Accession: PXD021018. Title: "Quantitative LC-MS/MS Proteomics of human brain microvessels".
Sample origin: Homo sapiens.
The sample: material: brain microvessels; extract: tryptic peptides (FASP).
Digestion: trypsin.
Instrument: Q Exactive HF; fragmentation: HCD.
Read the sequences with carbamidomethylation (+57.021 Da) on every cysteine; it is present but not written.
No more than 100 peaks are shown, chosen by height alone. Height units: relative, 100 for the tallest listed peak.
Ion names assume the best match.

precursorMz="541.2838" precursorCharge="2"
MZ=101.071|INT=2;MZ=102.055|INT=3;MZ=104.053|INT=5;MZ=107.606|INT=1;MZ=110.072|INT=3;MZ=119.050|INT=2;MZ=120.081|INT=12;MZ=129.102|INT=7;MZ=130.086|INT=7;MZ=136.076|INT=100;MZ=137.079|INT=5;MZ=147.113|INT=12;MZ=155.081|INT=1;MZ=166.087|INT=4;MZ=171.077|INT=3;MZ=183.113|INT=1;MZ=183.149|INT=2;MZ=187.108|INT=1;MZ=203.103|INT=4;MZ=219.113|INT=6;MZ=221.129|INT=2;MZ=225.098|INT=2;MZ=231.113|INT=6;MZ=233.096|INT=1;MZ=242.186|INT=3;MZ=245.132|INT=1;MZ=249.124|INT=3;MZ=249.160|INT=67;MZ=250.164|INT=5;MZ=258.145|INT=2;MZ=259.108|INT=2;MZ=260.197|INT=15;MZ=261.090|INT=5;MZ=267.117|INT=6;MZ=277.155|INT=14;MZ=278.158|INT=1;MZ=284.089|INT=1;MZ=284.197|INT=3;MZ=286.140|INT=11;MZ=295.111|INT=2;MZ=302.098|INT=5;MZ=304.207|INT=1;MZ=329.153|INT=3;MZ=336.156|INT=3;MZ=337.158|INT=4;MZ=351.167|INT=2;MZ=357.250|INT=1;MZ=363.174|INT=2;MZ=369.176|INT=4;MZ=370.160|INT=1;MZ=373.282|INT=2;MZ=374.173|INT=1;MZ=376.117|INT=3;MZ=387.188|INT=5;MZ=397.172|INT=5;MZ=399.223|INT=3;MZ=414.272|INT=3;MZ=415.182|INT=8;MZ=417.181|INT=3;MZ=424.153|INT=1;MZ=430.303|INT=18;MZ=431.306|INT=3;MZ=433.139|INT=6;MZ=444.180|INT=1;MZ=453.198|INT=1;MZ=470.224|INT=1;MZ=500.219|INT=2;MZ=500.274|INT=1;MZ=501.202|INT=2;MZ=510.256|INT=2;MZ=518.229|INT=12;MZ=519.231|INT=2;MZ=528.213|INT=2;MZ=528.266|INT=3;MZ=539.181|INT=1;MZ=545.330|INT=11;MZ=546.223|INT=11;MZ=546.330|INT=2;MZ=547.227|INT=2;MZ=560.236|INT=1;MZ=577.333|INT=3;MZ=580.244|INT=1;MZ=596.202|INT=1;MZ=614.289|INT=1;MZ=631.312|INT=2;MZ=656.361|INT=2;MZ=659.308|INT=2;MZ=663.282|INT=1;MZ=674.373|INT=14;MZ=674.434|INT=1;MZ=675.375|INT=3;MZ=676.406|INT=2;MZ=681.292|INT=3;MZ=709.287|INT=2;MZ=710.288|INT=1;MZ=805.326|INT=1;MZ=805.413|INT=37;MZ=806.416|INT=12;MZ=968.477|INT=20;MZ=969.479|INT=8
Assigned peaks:
  102.055 immonium E
  104.053 immonium M
  129.102 y1-H2O
  130.086 y1-NH3
  136.076 immonium Y
  137.079 immonium Y isotope
  147.113 y1
  233.096 internal ME-CO
  242.186 y2-H2O
  249.160 a2
  250.164 a2 isotope
  260.197 y2
  261.090 internal ME
  267.117 internal YM-CO
  277.155 b2
  278.158 b2 isotope
  284.089 internal EDG-H2O
  284.197 internal GLI
  286.140 internal DGL
  295.111 internal YM
  302.098 internal EDG
  373.282 y3
  376.117 internal MED
  399.223 internal DGLI
  415.182 internal EDGL
  424.153 internal YME
  430.303 y4
  431.306 y4 isotope
  433.139 internal MEDG
  539.181 internal YMED
  545.330 y5
  546.330 y5 isotope
  656.361 y6-H2O
  674.373 y6
  675.375 y6 isotope
  681.292 a6
  709.287 b6
  710.288 b6 isotope
  805.413 y7
  806.416 y7 isotope
  968.477 y8
  969.479 y8 isotope
Peptide call: IYMEDGLIK 99%
Calculated mass: 1080.5525 Da
Intensity explained: 74%
Backbone bonds with an ion: 8 of 8
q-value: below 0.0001
Neutral mass: 1080.553 Da